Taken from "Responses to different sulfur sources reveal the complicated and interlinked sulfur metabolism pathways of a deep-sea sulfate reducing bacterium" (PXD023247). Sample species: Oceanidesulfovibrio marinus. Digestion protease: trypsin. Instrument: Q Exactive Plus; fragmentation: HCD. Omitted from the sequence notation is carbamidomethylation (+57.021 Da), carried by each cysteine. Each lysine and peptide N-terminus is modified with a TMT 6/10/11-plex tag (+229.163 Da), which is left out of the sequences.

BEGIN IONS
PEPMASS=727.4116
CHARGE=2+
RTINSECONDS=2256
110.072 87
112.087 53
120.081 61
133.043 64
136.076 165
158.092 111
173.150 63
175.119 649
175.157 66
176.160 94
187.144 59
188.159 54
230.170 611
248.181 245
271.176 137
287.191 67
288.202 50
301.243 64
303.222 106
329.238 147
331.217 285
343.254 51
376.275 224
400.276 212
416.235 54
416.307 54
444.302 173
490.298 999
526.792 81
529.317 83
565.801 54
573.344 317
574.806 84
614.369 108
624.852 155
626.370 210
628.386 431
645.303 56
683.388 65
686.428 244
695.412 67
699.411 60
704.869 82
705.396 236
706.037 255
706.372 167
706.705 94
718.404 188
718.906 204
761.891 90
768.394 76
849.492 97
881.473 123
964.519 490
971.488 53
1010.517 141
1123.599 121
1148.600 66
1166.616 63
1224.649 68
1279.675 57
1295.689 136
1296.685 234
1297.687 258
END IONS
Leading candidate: TIEIYDTTLR (0.99)
Mods: only the fixed ones
Formula: C62[13C]4H109N14[15N]O21
Mass error: +4.1 ppm
Bonds covered: 8 of 9
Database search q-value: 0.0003
Measured neutral mass: 1452.809 Da
Labelled peaks: y1 175.119 | y2 288.202 | y4 490.298 | y6 768.394 | y7 881.473 | y8 1010.517 | y9 1123.599 | b1 331.217 | b2 444.302 | b3 573.344 | b4 686.428 | b5 849.492 | b6 964.519 | b8 1166.616 | y1-NH3 158.092 | y2-NH3 271.176 | b8-H2O 1148.600 | a1 303.222 | a2 416.307 | p-H2O++ 718.404 | immonium R-NH3 112.087 | immonium Y 136.076 | intact tag 230.170 | p-H2O++ iso1 718.906